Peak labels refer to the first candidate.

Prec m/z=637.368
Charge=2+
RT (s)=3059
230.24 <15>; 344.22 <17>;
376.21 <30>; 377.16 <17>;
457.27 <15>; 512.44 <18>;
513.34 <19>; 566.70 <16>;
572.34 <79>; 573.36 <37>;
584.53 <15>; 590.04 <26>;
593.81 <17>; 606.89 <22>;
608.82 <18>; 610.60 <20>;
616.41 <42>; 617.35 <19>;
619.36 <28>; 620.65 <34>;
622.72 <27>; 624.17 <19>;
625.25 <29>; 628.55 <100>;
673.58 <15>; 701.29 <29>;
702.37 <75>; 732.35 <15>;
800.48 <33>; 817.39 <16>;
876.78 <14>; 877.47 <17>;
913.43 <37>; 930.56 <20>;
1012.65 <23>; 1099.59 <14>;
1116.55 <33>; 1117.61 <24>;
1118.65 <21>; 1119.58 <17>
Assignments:
344.22,b(1)
457.27,b(2)
572.34,b(3)
573.36,y(5)
628.55,parent-H2O²⁺
701.29,b(4)
702.37,y(6)
800.48,b(5)
817.39,y(7)
913.43,b(6)
930.56,y(8)
1012.65,b(7)
1099.59,b(8)
Top hit: [TMT6plex]-NLDEVLVSR
Reliability: 99%
Competing matches: none
PTMs: a TMT 6/10/11-plex tag on the N-terminus
Share of listed intensity explained: 46%
Backbone bonds with an ion: 8 of 8
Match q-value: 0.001
Neutral mass: 1272.721 Da
Order taken from the database: none

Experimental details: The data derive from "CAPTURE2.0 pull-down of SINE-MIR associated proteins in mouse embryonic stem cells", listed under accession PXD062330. This sample is of Mus musculus origin. The sample: strain: embryonic stem cells; material: cells; extract: CAPTURE2.0 biotin pull-down (biotinylated dCas9 with MIR-targeting sgRNAs). Digestion enzyme: trypsin. The mass spectrometer used was Orbitrap Eclipse, with CID as the fragmentation method. Expect fragment mass errors of up to 0.5 m/z.